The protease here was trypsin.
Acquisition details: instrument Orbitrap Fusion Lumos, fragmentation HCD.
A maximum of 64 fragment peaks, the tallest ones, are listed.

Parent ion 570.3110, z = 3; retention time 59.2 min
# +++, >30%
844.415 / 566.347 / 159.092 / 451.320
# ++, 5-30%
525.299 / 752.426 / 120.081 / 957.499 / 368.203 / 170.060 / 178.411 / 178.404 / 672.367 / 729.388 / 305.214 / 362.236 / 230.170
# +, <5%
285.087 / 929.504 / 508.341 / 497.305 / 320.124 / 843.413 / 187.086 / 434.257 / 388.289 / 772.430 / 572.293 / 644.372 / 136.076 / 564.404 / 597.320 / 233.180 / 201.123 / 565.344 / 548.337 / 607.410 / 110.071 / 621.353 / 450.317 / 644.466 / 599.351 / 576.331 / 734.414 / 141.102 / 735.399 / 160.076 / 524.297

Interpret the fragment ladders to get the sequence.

The precursor has m/z 570.3110 and charge 3+, which gives a neutral mass of 1707.911 Da.

The y ladder begins at 19.018 (water plus a proton) and is read from the C-terminus:
y1 451.320: +432.302 = K(+304.21)
y2 566.347: +115.027 = D
y3 752.426: +186.079 = W
Last y ion to whole peptide (MH+): 956.49 = a stretch that the mass alone does not identify

b series, N-terminal residue first, counted from a proton (1.007):
b1 362.236: +361.229 = G with the terminal +304.21
b2 525.299: +163.063 = Y
b3 672.367: +147.068 = F
b4 729.388: +57.021 = G
b5 844.415: +115.027 = D
b6 957.499: +113.084 = L/I
Final b -> MH+ less water: 733.41 = a stretch that the mass alone does not identify

The matched peptide reads (tmtpro)-GYFGDIWDK(tmtpro) and has a calculated mass of 1707.912 Da. Caveat: nothing in these steps tells L from I.

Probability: 0.99
Labelled peaks:
* 120.08 = F immonium
* 136.08 = Y immonium
* 159.09 = W immonium
* 305.21 = intact tag
* 320.12 = internal FGD
* 362.24 = b1
* 368.20 = y3-NH3²⁺
* 451.32 = y1
* 497.31 = a2
* 525.30 = b2
* 548.34 = y2-H2O
* 566.35 = y2
* 644.37 = a3
* 672.37 = b3
* 729.39 = b4
* 734.41 = y3-H2O
* 735.40 = y3-NH3
* 752.43 = y3
* 844.42 = b5
* 929.50 = a6
* 957.50 = b6